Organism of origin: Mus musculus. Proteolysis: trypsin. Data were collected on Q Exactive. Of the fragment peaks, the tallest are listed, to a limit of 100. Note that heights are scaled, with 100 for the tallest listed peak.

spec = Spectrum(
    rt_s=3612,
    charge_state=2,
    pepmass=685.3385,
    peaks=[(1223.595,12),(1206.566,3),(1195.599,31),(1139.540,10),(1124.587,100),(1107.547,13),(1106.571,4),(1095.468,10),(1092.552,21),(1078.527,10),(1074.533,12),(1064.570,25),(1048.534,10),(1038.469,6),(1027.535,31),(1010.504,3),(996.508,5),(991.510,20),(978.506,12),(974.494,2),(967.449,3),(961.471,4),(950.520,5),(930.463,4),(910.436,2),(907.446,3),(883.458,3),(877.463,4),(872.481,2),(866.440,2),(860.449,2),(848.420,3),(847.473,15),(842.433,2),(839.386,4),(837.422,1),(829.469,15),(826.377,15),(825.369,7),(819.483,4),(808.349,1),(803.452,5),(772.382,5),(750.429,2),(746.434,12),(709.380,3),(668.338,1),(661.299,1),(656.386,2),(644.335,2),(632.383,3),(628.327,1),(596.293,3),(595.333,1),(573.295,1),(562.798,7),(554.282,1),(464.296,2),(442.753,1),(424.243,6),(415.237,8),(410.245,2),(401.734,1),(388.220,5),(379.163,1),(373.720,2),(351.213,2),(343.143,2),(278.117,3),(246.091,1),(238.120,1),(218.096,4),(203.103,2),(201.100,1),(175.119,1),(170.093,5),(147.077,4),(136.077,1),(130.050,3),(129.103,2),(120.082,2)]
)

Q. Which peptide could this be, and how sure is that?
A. NMPPRLPANTMQ
How sure: 99%
Could also be: none

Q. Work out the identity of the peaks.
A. y10+ (1124.59), a11+ (1195.60), y9+ (1027.54), a10+ (1064.57), b10+ (1092.55), b9+ (991.51), y10-NH3+ (1107.55), b10-H2O+ (1074.53), b11+ (1223.60), y10++ (562.80), y1+ (147.08), a2+ (218.10), y10-H2O+ (1106.57), b8+ (877.46), b6+ (709.38), y2+ (278.12), y9-NH3+ (1010.50), internal-PPRLPA (632.38), b5+ (596.29), b11-NH3+ (1206.57), y1-NH3+ (130.05), b9-NH3+ (974.49), b8-NH3+ (860.45), internal-PPR (351.21), b3+ (343.14), internal-PPRL (464.30), y11++ (628.33), y10-NH3++ (554.28), y6+ (661.30), b2+ (246.09), y3+ (379.16)

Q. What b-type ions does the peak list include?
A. b2, b3, b5, b6, b8, b9, b10 and b11.

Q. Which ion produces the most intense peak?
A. Identity of m/z 1124.587: y10+ - the last 10 residues (PPRLPANTMQ), charge 1+.

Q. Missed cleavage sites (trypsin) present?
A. After R5; 1 in total.

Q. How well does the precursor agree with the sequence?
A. The m/z calculates to 685.3394, so the error is -1.3 ppm.